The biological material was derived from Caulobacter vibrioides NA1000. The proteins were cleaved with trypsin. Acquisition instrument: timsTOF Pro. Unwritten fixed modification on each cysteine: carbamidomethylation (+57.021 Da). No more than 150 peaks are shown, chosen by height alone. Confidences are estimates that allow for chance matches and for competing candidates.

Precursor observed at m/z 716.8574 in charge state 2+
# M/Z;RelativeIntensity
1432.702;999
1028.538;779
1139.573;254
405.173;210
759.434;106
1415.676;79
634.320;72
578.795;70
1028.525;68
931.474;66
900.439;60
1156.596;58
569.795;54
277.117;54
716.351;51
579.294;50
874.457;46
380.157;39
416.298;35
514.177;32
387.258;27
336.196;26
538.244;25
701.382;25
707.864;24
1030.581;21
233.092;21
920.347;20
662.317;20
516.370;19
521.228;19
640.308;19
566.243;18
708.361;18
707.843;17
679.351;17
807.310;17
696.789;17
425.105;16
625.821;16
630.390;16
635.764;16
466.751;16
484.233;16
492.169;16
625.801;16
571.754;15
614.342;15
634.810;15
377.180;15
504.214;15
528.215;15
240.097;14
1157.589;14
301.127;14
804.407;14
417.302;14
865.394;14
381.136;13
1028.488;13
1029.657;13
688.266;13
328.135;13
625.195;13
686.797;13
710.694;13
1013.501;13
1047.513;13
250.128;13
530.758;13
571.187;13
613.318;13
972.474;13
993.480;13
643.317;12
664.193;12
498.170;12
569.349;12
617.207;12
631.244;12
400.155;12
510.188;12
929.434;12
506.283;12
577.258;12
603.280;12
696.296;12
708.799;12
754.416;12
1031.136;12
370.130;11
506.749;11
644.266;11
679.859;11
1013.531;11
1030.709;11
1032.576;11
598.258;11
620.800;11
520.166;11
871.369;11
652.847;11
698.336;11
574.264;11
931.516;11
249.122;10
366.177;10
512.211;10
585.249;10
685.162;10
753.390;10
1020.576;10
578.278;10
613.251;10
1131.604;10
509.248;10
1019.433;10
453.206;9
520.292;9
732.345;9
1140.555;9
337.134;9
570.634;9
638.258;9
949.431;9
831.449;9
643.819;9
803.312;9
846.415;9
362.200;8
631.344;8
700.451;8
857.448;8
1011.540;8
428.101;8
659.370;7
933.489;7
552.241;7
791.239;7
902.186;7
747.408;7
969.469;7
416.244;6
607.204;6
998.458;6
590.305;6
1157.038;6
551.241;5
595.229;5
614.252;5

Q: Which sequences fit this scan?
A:
  FEQPGDEDVLRK (very high)

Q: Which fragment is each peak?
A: precursor at 1432.70 | y9 at 1028.54 | y10-17 at 1139.57 | b3 at 405.17 | y6 at 759.43 | y11-18^2+ at 634.32 | y10^2+ at 578.80 | y8 at 931.47 | y10 at 1156.60 | y10-18^2+ at 569.80 | b2 at 277.12 | y10^2+ 13C at 579.29 | y7 at 874.46 | y3 at 416.30 | internal-PGDED at 514.18 | precursor-18^2+ at 707.84 | y5 at 630.39 | y11-17^2+ at 634.81 | a3 at 377.18 | y3 13C at 417.30 | y11^2+ at 643.32 | a2 at 249.12 | y11^2+ 13C at 643.82 | b7 at 803.31 | y7-17 at 857.45